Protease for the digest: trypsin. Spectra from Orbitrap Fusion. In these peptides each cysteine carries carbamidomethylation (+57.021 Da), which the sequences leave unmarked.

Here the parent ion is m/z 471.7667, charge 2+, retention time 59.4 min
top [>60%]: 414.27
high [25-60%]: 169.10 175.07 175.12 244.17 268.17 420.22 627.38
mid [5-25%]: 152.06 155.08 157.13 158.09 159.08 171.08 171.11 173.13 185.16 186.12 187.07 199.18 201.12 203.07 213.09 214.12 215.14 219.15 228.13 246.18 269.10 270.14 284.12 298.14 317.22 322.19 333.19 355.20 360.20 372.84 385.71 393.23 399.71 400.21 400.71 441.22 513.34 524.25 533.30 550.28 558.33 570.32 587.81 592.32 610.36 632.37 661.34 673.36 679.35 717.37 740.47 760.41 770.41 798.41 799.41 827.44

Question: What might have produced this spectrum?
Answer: DSLNVPAVK
Conf.: very strong, 99%

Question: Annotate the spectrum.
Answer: 175.07 a2 | 203.07 b2 | 246.18 y2 | 268.17 internal-VPA | 298.14 b3-H2O | 317.22 y3 | 414.27 y4 | 513.34 y5 | 610.36 y6-NH3 | 627.38 y6 | 740.47 y7

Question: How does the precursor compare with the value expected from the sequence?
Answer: The calculated m/z is 471.7664, so the error is +0.7 ppm.

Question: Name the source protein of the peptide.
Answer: peptidoglycan glycosyltransferase (SPO3725, Q5LM39, Ruegeria pomeroyi), residues 563 to 571.

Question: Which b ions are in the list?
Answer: b2.

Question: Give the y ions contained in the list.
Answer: y2, y3, y4, y5, y6 and y7.